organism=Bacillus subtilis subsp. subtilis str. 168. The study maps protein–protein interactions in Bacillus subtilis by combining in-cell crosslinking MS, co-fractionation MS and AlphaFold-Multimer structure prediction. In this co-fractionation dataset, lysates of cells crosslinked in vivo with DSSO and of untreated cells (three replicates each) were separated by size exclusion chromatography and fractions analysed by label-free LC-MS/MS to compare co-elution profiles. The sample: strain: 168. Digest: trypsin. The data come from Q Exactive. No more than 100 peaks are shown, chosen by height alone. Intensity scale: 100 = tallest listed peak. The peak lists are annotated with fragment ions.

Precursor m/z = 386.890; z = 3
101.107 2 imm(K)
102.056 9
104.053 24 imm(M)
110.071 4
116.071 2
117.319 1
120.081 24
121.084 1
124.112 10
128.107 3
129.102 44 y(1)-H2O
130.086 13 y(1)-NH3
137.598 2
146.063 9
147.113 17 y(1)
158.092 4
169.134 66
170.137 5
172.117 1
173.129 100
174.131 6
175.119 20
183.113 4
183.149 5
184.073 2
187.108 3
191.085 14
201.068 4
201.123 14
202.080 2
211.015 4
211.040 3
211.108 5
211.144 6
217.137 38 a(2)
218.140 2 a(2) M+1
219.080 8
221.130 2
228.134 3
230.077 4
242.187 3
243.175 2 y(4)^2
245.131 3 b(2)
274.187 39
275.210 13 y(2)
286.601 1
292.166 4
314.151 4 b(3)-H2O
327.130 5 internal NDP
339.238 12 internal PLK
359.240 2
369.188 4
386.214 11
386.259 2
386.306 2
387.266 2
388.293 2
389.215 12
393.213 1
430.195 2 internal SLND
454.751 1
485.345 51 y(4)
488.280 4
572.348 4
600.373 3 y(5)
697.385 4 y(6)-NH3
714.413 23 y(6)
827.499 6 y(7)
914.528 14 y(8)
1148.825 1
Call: IMSLNDPLKK
Conf.: 99%
Close rivals: none found
Modifications: none
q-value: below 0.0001